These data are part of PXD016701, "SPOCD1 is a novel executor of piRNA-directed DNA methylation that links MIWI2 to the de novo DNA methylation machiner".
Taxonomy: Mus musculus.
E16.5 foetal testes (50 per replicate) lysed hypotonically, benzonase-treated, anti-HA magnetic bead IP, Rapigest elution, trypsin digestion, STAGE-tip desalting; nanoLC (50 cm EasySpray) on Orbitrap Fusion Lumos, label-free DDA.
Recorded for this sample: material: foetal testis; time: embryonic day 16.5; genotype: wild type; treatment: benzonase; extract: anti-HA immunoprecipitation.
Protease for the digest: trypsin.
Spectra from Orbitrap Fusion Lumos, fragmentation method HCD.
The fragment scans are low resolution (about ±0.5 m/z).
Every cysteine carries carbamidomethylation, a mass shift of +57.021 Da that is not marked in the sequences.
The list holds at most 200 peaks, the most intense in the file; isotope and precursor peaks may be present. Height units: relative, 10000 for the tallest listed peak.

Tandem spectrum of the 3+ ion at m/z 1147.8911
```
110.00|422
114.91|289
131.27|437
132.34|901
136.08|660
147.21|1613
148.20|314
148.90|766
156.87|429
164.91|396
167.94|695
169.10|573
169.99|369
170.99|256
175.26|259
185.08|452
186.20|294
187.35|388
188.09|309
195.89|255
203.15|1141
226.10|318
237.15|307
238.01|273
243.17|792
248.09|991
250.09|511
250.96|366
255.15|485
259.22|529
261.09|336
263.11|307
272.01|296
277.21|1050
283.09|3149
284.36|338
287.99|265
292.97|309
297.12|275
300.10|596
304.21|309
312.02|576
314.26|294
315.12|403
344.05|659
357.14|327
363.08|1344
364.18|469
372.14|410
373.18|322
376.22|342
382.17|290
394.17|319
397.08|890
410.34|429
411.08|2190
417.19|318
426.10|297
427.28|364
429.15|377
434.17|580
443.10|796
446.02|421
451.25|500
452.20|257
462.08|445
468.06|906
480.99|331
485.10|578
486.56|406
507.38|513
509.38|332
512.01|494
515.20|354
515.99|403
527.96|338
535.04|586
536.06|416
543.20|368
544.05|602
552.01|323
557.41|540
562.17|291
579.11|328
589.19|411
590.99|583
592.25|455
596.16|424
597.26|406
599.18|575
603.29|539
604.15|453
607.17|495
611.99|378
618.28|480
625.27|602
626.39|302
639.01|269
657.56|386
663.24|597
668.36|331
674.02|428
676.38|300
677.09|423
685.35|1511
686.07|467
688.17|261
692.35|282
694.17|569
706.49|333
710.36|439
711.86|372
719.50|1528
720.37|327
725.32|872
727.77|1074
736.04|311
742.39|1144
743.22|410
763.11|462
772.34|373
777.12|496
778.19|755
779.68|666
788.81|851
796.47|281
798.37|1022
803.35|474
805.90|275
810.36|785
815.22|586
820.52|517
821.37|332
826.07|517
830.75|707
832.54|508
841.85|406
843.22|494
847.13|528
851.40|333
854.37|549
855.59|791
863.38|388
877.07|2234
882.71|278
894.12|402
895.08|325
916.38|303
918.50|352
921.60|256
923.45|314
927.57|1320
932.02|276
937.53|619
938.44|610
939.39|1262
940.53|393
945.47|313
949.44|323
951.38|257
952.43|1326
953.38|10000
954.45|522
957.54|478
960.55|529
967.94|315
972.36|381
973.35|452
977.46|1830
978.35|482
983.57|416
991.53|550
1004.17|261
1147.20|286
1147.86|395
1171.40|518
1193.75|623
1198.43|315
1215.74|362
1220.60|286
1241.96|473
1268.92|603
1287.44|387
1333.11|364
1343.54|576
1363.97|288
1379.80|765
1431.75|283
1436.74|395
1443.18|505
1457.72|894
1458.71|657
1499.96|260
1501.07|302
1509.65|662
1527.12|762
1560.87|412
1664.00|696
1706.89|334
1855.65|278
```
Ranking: {"[Gln->pyro-Glu]-QYPANQGQDVEYLVTGTHPYPAGPGVALTADTK": "secure"}
Mods: cyclisation to pyroglutamate on the N-terminus
Monoisotopic mass: 3440.6525 Da
Mass error: -0.3 ppm
Intensity explained: 19%
Bonds covered: 14 of 32
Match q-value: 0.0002
Protein match: Pleiotropic regulator 1 (Plrg1, Q922V4)
Protein positions: 81-113
Fragment annotation: 110.00: immonium H; 136.08: immonium Y; 147.21: y(1); 248.09: y(2); 363.08: y(3); 364.18: y(3) isotope; 372.14: b(3); 434.17: y(4); 443.10: b(4); 685.35: b(6); 719.50: y(7); 720.37: y(7) isotope; 725.32: b(7)-NH3; 742.39: b(7); 743.22: b(7) isotope; 788.81: y(16)-H2O++; 798.37: y(16)++; 877.07: y(18)++; 927.57: y(19)++; 977.46: y(20)++; 1457.72: y(15); 1458.71: y(15) isotope